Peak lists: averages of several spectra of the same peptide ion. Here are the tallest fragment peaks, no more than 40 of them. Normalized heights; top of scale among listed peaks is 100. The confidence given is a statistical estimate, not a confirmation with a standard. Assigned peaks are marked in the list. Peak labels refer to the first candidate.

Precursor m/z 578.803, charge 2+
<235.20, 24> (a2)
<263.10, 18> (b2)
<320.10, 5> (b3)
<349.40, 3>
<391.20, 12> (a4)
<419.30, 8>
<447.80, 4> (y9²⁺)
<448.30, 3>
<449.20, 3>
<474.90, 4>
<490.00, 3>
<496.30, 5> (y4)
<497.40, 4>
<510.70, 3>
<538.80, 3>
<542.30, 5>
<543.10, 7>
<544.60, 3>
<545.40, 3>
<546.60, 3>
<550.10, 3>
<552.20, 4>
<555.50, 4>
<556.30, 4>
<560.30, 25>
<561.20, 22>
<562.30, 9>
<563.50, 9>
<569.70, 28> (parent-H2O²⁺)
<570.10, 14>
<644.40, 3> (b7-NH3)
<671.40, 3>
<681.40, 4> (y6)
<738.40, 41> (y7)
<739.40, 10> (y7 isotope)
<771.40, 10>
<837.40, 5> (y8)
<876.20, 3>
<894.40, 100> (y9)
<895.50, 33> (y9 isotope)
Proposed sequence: YVGVGNAFTTK (99%)
Modified residues: none | Intensity explained: 64% | Bond coverage: 5 of 10 | Protein match: Uncharacterized protein C211.05 (SPBC211.05, Q9P7R6) | Location: 18-28

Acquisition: Sample from Schizosaccharomyces pombe. Fragmented using CID. Fragments were measured at unit resolution, so match them within 0.5 m/z.